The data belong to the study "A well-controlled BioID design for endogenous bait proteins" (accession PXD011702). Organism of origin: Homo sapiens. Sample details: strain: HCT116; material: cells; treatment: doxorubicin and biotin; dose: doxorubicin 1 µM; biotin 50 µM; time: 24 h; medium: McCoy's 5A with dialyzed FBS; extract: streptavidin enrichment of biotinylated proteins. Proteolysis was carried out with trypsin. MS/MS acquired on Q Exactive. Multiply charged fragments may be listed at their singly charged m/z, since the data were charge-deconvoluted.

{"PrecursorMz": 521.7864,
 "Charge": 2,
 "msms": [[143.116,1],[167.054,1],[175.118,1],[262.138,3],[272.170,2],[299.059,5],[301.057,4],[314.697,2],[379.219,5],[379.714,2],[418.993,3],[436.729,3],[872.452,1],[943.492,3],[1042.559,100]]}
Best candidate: VATVREDPR (prob. 90%)
Modifications: none; Mass error: +1.5 ppm; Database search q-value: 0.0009; Source protein: Roundabout homolog 3 (ROBO3, Q96MS0); Location: 104-112; Organism: Homo sapiens; Residues whose order the peaks leave open: T3-D7
Ions assigned: y1 at 175.118 | y2 at 272.170 | y7 at 872.452 | y7 2+ at 436.729 | y8 at 943.492 | a2 at 143.116 | prec at 1042.559